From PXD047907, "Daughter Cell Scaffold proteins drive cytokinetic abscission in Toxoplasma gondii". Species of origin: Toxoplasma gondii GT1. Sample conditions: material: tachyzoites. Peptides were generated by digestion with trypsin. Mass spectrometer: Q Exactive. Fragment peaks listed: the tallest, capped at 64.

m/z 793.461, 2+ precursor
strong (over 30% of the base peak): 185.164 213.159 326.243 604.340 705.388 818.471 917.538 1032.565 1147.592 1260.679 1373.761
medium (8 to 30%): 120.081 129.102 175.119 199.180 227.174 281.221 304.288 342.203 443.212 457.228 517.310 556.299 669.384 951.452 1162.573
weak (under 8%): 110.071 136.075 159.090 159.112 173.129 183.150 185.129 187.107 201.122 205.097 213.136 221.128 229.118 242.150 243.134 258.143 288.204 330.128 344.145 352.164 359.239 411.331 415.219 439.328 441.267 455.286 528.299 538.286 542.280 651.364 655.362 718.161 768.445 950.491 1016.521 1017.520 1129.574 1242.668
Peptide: VLLLDDVLTSGTAIR [almost certain]
Elemental formula: C70H124N18O23; Calculated mass: 1584.9087 Da; Backbone bonds with an ion: 12 of 14; Protein match: orotate phosphoribosyltransferase (TGGT1_259660, A0A125YGM4); Location: 167-181; Neutral mass: 1584.907 Da; Stretches of unproven order: V1-L2, G11-T12
Assigned peaks:
175.119,y1
185.129,int. AI
185.164,a2
199.180,int. LL-28
201.122,int. LD-28
213.159,b2
227.174,int. LL
229.118,int. LD
288.204,y2
326.243,b3
330.128,int. DDV
342.203,int. LLD
344.145,int. LDD
359.239,y3
411.331,a4
439.328,b4
443.212,int. LDDV
455.286,int. LLLD
457.228,int. LLDD
517.310,y5
604.340,y6
651.364,b6-18
669.384,b6
705.388,y7
768.445,b7
818.471,y8
917.538,y9
1032.565,y10
1129.574,y11-18
1147.592,y11
1242.668,y12-18
1260.679,y12
1373.761,y13